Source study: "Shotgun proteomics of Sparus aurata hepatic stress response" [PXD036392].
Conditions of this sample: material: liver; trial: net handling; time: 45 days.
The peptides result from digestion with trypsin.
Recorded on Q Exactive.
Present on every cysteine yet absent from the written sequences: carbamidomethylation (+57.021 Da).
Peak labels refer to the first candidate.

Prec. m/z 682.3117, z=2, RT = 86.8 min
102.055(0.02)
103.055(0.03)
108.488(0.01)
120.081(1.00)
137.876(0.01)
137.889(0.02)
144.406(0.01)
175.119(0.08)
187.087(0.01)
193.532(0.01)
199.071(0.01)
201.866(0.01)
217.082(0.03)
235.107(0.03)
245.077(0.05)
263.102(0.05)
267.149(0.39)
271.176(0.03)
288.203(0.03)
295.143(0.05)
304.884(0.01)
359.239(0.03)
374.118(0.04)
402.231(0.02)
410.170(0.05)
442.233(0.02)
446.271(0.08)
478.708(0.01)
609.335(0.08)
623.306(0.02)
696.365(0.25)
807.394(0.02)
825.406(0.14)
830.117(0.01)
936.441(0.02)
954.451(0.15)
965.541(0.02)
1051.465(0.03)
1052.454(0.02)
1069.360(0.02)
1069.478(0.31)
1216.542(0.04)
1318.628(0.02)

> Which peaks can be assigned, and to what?
y1 at 175.12, y2 at 288.20, y3 at 359.24, y4 at 446.27, y5 at 609.34, y6 at 696.37, y7 at 825.41, y8 at 954.45, y9 at 1069.48, y10 at 1216.54, b2 at 295.14, b3 at 410.17, y2-NH3 at 271.18, y7-H2O at 807.39, y8-H2O at 936.44, y9-H2O at 1051.47, y9-NH3 at 1052.45, a2 at 267.15, internal-ES-H2O at 199.07, internal-ES at 217.08, internal-FD-CO at 235.11, internal-DE at 245.08, internal-FD at 263.10, internal-DEE at 374.12, immonium E at 102.06, immonium F at 120.08

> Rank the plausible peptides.
FFDEESYSALR, probability 0.99